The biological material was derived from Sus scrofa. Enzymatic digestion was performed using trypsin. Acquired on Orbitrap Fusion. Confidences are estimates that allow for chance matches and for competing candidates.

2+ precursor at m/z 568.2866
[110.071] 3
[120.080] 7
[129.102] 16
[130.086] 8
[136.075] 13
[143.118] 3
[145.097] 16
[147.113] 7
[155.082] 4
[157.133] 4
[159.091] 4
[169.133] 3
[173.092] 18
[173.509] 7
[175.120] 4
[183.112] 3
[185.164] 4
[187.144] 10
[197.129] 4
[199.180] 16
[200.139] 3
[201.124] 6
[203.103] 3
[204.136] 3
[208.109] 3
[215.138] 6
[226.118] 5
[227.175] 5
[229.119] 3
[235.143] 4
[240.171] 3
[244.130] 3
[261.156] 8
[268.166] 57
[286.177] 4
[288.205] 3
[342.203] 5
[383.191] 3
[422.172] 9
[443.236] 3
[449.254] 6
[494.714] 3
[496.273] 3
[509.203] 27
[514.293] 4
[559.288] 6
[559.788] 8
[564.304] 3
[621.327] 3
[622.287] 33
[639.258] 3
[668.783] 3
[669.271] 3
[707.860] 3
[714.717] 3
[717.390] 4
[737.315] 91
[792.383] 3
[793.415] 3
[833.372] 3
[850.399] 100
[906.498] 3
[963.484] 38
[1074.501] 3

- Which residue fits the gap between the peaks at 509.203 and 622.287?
  The match is leucine or isoleucine (L/I): gap 113.084, residue mass 113.084.

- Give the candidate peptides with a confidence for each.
  ATILDLSC(cm)NK, probability 0.99

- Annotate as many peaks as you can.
  * 129.102 = y1-H2O
* 130.086 = y1-NH3
* 145.097 = a2
* 147.113 = y1
* 155.082 = b2-H2O
* 173.092 = b2
* 183.112 = int(LS-H2O)
* 187.144 = int(TI-CO)
* 197.129 = int(TI-H2O)
* 199.180 = int(IL-CO)
* 201.124 = int(LS)
* 215.138 = int(TI)
* 227.175 = int(IL)
* 229.119 = int(LD)
* 244.130 = y2-NH3
* 261.156 = y2
* 268.166 = b3-H2O
* 286.177 = b3
* 342.203 = int(ILD)
* 422.172 = y3
* 496.273 = b5-H2O
* 509.203 = y4
* 514.293 = b5
* 559.288 = precursor-H2O^2
* 622.287 = y5
* 737.315 = y6
* 833.372 = y7-NH3
* 850.399 = y7
* 963.484 = y8

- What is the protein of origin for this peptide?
  Leucine-rich repeat-containing protein 59 (A0A4X1U0J7), residues 39 to 48 (shared; other genes: 3).